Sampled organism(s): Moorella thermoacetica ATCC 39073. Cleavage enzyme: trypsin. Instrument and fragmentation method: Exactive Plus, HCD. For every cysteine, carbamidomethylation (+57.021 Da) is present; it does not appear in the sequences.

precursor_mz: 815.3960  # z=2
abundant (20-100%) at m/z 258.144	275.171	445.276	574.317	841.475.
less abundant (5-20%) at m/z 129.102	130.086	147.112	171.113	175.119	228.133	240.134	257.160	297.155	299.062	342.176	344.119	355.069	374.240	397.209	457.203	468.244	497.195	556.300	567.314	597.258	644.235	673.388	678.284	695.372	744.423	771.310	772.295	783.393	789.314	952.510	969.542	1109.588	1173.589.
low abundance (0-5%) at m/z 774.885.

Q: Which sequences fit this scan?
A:
- IGGNDGM(ox)QPAVEAVQK 0.99

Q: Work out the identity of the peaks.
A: 129.102 -> y1-18, 130.086 -> y1-17, 147.112 -> y1, 171.113 -> b2, 228.133 -> b3, 257.160 -> y2-18, 258.144 -> y2-17, 275.171 -> y2, 297.155 -> internal QPA, 342.176 -> b4, 344.119 -> internal GGND, 374.240 -> y3, 397.209 -> internal PAVE, 445.276 -> y4, 457.203 -> b5, 468.244 -> internal PAVEA, 497.195 -> b6-17, 567.314 -> internal PAVEAV, 574.317 -> y5, 597.258 -> b7-64, 644.235 -> b7-17, 673.388 -> y6, 744.423 -> y7, 771.310 -> b8-18, 772.295 -> b8-17, 783.393 -> parent-64^2, 789.314 -> b8, 841.475 -> y8, 952.510 -> y9-17, 969.542 -> y9, 1109.588 -> y11-64, 1173.589 -> y11